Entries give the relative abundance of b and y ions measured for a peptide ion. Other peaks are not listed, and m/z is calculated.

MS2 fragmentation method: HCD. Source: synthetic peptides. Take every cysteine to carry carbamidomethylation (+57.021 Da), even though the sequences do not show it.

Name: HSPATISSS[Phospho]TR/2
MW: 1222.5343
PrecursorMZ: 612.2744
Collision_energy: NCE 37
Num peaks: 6
175.119 8 y1
225.098 100 b2
276.167 17 y2
617.229 2 y5
730.313 2 y6
831.361 2 y7

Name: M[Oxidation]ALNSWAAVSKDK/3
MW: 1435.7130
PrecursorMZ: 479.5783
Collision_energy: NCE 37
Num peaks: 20
147.113 16 y1
219.080 30 b2
239.137 2 y4^2
262.140 44 y2
288.671 7 y5^2
324.190 6 y6^2
332.164 33 b3
359.708 3 y7^2
390.235 23 y3
446.207 8 b4
477.267 100 y4
496.264 1 y9^2
533.239 17 b5
553.285 1 y10^2
576.335 49 y5
647.372 65 y6
718.409 55 y7
904.489 5 y8
991.521 3 y9
1105.564 3 y10

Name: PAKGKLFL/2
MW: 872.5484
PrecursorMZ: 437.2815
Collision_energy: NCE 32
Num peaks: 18
132.102 100 y1
169.097 62 b2
241.658 3 b5^2
279.170 66 y2
289.189 28 y5^2
297.192 23 b3
298.200 20 b6^2
353.237 12 y6^2
354.214 11 b4
371.734 67 b7^2
388.755 17 y7^2
392.254 6 y3
482.309 27 b5
520.349 12 y4
577.371 82 y5
595.393 34 b6
705.466 96 y6
776.503 74 y7

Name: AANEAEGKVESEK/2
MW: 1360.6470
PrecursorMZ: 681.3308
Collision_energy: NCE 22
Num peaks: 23
143.081 6 b2
147.113 26 y1
257.124 11 b3
276.155 10 y2
363.187 54 y3
386.167 39 b4
457.204 23 b5
492.230 23 y4
553.272 9 y10^2
586.247 30 b6
591.298 32 y5
610.294 100 y11^2
645.812 30 y12^2
719.393 7 y6
771.363 14 b8
776.415 68 y7
870.432 19 b9
905.457 49 y8
976.495 51 y9
999.474 37 b10
1086.506 12 b11
1105.537 21 y10
1215.549 30 b12

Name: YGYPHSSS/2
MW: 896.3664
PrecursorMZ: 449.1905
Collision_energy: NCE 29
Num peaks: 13
106.050 3 y1
193.082 3 y2
221.092 24 b2
280.114 1 y3
309.637 3 b5^2
353.153 2 b6^2
384.155 2 b3
417.173 30 y4
514.226 100 y5
618.267 2 b5
677.289 17 y6
705.299 1 b6
734.310 49 y7

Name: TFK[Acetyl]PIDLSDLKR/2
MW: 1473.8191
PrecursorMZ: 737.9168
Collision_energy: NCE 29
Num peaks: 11
175.119 5 y1
249.123 4 b2
416.298 2 y3
419.229 22 b3
528.806 10 y9^2
613.859 42 y10^2
731.441 7 y6
846.468 7 y7
959.552 2 y8
1056.605 100 y9
1226.710 5 y10

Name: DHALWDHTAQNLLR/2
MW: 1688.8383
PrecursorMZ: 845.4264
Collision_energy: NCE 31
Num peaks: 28
175.119 13 y1
253.093 66 b2
288.203 2 y2
324.130 100 b3
401.287 2 y3
437.214 39 b4
476.770 3 y8^2
515.330 6 y4
534.283 1 y9^2
623.294 12 b5
627.323 7 y10^2
643.389 6 y5
645.286 4 b11^2
683.865 12 y11^2
714.426 16 y6
719.383 24 y12^2
738.321 13 b6
787.913 29 y13^2
815.473 26 y7
875.379 4 b7
952.532 61 y8
976.427 3 b8
1067.559 50 y9
1253.639 58 y10
1366.723 27 y11
1402.650 1 b12
1437.760 15 y12
1515.734 1 b13